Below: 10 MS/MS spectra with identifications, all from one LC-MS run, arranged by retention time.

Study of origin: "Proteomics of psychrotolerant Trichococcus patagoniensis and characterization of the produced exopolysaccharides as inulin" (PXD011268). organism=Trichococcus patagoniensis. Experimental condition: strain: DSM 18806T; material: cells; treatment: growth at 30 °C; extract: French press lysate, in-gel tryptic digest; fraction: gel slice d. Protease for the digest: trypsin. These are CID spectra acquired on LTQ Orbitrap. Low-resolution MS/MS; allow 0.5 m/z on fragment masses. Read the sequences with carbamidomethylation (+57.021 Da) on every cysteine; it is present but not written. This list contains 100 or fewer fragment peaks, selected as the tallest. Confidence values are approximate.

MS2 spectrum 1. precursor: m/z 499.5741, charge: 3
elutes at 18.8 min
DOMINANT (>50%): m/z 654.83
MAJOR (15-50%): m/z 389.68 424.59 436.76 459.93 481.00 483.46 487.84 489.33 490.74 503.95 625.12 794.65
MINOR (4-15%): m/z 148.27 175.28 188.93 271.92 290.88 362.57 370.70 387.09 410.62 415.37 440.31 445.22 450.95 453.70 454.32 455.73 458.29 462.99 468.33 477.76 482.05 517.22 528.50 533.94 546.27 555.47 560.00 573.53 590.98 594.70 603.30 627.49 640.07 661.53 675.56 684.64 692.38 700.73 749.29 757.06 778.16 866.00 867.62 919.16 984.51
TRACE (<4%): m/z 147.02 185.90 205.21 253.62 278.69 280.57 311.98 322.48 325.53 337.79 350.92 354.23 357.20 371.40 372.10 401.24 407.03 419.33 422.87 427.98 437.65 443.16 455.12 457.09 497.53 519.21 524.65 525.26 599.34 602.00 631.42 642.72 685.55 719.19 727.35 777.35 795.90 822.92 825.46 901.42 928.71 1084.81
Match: STPYAAQM(ox)AAEAAAK (confidence 95%)
Source protein: Small ribosomal subunit protein uS11 (rpsK, A0A2T5IP70); Protein positions: 57-71; Neutral mass: 1495.700 Da
Peaks accounted for: 654.83 = y13++; 459.93 = b9-H2O++; 424.59 = b8-H2O++; 489.33 = y10++; 389.68 = y8++; 560.00 = y6; 453.70 = y9++; 866.00 = b8; 778.16 = y8; 188.93 = b2; 590.98 = b6; 147.02 = y1; 719.19 = b7

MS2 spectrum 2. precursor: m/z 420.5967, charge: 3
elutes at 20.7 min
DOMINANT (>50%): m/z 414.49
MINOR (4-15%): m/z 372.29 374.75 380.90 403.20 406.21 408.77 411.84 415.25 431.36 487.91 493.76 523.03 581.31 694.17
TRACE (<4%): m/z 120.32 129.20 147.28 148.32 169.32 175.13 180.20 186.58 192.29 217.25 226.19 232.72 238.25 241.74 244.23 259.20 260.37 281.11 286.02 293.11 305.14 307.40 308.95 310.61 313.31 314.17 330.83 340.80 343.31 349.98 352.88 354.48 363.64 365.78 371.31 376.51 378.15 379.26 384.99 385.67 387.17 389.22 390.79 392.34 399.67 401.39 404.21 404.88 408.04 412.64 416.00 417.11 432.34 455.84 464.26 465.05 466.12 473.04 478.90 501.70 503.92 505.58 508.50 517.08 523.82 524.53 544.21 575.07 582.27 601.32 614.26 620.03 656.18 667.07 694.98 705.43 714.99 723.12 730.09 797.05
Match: EGVILKTFPKK (confidence 99%)
Source protein: Large ribosomal subunit protein uL24 (rplX, A0A2T5IP82); Protein positions: 20-30; Neutral mass: 1258.768 Da
Peaks accounted for: 414.49 = precursor-H2O+++; 374.75 = y6++; 487.91 = y8++; 431.36 = y7++; 372.29 = y3; 493.76 = b9++; 147.28 = y1

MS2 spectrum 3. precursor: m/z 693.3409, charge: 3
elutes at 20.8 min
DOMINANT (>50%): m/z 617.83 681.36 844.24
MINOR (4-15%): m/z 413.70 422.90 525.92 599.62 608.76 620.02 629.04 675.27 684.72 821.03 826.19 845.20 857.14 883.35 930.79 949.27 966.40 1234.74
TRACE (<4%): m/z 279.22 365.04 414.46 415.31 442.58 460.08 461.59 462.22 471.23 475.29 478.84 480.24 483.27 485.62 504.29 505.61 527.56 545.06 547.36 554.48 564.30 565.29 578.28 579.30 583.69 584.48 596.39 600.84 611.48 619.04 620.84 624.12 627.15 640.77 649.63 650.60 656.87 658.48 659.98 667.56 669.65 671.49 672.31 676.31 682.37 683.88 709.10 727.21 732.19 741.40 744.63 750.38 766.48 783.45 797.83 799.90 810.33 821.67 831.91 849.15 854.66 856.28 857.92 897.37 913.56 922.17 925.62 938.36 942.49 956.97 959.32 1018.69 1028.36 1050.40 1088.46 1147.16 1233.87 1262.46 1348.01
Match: SDEKSPTVPSTQNQVDFAK (confidence 99%)
Source protein: Peptidase T (pepT, A0A2T5ILM0); Protein positions: 19-37; Neutral mass: 2077.001 Da
Peaks accounted for: 617.83 = y11++; 844.24 = b8; 608.76 = y11-H2O++; 821.03 = y7; 966.40 = b18++; 930.79 = b17++; 826.19 = b8-H2O; 845.20 = b8 isotope; 949.27 = y8; 750.38 = b14++; 766.48 = y14++; 1050.40 = y9; 727.21 = b7-H2O; 627.15 = b6-NH3; 365.04 = y3; 799.90 = b15++; 480.24 = y4

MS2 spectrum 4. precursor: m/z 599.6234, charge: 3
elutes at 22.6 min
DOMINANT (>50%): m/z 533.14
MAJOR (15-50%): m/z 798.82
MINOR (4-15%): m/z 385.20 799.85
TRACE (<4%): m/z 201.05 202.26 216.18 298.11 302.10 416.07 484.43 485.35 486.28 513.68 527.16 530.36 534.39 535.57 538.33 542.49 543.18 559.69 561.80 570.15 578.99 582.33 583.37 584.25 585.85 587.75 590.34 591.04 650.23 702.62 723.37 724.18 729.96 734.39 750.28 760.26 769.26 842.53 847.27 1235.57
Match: LSPSIDENDFQTKM(ox)R (confidence 90%)
Source protein: Translation initiation factor IF-3 (infC, A0A2T5IQY1); Protein positions: 86-100; Neutral mass: 1795.848 Da
Peaks accounted for: 533.14 = y13+++; 798.82 = y13++; 385.20 = b4; 298.11 = b3; 750.28 = y12++; 650.23 = y10++

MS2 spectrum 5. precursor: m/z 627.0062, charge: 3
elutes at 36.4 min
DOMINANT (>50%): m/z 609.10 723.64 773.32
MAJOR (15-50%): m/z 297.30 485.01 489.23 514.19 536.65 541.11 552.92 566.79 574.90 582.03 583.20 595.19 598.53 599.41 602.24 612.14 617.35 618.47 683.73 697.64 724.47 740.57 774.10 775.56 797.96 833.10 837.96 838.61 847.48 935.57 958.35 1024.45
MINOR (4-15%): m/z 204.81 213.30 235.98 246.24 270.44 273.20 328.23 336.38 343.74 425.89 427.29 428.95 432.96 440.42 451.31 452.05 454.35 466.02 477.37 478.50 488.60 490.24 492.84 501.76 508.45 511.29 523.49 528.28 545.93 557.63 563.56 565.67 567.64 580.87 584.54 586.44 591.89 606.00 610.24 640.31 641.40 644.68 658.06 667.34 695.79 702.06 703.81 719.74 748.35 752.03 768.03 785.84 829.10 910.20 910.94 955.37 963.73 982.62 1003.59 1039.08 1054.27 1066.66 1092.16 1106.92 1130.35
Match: GFEVISGYADKNIQLPK (confidence 99%)
Source protein: dUTP diphosphatase (C8U37_11174, A0A2T5IJL1); Protein positions: 5-21; Neutral mass: 1877.997 Da
Peaks accounted for: 723.64 = y13++; 773.32 = y14++; 837.96 = y15++; 598.53 = y5; 595.19 = y10++; 514.19 = y9++; 641.40 = b12++; 667.34 = y12++; 955.37 = y8; 478.50 = y8++; 584.54 = b11++; 528.28 = b5-H2O; 427.29 = b8++

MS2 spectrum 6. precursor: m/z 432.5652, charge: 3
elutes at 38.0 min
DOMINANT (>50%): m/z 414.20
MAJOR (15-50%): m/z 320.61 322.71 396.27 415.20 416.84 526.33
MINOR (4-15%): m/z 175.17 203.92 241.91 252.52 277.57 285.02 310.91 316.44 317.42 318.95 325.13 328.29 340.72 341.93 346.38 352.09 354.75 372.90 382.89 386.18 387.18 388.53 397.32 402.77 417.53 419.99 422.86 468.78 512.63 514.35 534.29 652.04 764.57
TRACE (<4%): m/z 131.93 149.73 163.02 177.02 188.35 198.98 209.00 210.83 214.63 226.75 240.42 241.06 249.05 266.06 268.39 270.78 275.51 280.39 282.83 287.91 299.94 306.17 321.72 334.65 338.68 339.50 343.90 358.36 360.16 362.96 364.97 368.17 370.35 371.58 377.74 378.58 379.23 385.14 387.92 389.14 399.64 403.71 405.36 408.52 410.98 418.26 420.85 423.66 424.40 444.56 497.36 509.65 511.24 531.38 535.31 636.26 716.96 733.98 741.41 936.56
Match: ILYFDLNGQGR (confidence 90%)
Source protein: Pyruvate carboxylase (C8U37_10548, A0A2T5IMW3); Protein positions: 1038-1048; Neutral mass: 1294.674 Da
Peaks accounted for: 416.84 = y4; 526.33 = y9-H2O++; 322.71 = y6++; 652.04 = b5; 360.16 = y3

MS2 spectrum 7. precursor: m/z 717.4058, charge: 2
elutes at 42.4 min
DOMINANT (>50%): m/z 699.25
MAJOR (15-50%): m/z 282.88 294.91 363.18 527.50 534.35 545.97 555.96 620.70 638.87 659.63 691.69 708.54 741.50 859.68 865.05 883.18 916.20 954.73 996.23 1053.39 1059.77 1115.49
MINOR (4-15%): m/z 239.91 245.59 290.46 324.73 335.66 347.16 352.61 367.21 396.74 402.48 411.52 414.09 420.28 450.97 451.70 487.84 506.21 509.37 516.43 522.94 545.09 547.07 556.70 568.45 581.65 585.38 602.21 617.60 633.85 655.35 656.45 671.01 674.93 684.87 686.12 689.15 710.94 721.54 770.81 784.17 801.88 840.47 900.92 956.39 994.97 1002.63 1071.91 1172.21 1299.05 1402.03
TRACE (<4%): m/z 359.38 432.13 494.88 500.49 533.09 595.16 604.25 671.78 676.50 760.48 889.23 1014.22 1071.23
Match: SGSSILGSIVLGTSR (confidence 99%)
Source protein: Undecaprenyl-diphosphatase (uppP, A0A2T5IN31); Protein positions: 173-187; Neutral mass: 1432.797 Da
Peaks accounted for: 1053.39 = b12-H2O; 1115.49 = y11; 363.18 = y3; 708.54 = precursor-H2O++; 545.09 = b6; 420.28 = y4; 1002.63 = y10; 784.17 = b9-H2O; 602.21 = b7; 414.09 = b5-H2O; 689.15 = b8; 432.13 = b5; 889.23 = y9; 533.09 = y5

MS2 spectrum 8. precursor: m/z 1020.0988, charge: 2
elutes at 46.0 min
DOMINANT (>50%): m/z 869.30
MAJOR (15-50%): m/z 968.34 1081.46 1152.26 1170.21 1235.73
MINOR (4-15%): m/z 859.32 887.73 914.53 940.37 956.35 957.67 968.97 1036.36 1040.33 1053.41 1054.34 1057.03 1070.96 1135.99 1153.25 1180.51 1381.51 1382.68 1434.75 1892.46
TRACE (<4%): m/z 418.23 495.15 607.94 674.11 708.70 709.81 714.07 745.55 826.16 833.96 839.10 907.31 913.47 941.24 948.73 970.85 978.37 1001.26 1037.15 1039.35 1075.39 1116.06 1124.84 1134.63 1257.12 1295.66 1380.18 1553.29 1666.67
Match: TLNNLTSDVIVPGQTLLLK (confidence 90%)
Source protein: Peptidoglycan hydrolase (C8U37_109147, A0A2T5IKN3); Protein positions: 744-762; Neutral mass: 2038.183 Da
Peaks accounted for: 869.30 = y8; 1170.21 = b11; 968.34 = y9; 1081.46 = y10; 1152.26 = b11-H2O; 940.37 = b9-H2O; 1053.41 = b10-H2O; 1180.51 = y11; 1382.68 = y13; 859.32 = b8; 1666.67 = b16; 1295.66 = y12

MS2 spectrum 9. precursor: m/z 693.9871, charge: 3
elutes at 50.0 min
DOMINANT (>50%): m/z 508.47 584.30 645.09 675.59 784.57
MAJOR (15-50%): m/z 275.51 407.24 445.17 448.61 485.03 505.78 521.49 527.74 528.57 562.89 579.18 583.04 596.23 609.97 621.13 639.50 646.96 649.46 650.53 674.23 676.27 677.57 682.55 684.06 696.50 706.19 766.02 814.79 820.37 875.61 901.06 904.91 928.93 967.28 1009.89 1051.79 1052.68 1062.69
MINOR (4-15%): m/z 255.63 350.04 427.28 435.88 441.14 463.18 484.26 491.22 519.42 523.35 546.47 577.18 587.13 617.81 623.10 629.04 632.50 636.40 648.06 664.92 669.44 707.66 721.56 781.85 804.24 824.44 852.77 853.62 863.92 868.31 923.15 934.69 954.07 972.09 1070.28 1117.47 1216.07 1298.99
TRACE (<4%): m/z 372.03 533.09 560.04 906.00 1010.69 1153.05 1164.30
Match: TATCNVEFFPMLCGSAFK (confidence 90%)
Source protein: Elongation factor G (fusA, A0A2T5IP98); Protein positions: 247-264; Neutral mass: 2078.939 Da
Peaks accounted for: 584.30 = b10++; 579.18 = y10++; 814.79 = b14++ or y14-H2O++; 505.78 = y9++; 967.28 = b17++; 706.19 = b12++; 1070.28 = b9; 669.44 = y6; 491.22 = y5-H2O

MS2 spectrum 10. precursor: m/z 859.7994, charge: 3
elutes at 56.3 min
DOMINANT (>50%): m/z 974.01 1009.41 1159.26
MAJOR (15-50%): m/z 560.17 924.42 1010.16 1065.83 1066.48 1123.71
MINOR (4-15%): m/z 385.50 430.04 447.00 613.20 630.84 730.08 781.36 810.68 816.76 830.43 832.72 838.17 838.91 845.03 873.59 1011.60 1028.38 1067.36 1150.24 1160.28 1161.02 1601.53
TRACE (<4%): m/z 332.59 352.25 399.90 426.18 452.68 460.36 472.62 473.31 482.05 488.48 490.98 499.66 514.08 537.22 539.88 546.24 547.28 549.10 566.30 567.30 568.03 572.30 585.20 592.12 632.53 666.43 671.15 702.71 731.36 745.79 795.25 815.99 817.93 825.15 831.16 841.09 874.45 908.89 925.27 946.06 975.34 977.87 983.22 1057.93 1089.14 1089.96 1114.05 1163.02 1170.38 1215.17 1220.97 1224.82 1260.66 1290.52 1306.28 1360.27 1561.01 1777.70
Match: M(ox)LADLAVTDAAAFTAVAEQAKAALAK (confidence 99%)
Source protein: Large ribosomal subunit protein bL20 (rplT, A0A2T5IQY7); Protein positions: 94-119; Neutral mass: 2576.376 Da
Peaks accounted for: 1159.26 = b12 or y24++; 1009.41 = y21++; 974.01 = y20++; 924.42 = y19++; 1123.71 = y23++ or b23++; 1065.83 = y22++; 560.17 = b5; 873.59 = y18++; 630.84 = b6; 447.00 = b4; 810.68 = y25+++; 781.36 = y16++; 730.08 = b7; 1777.70 = b18; 983.22 = y10-NH3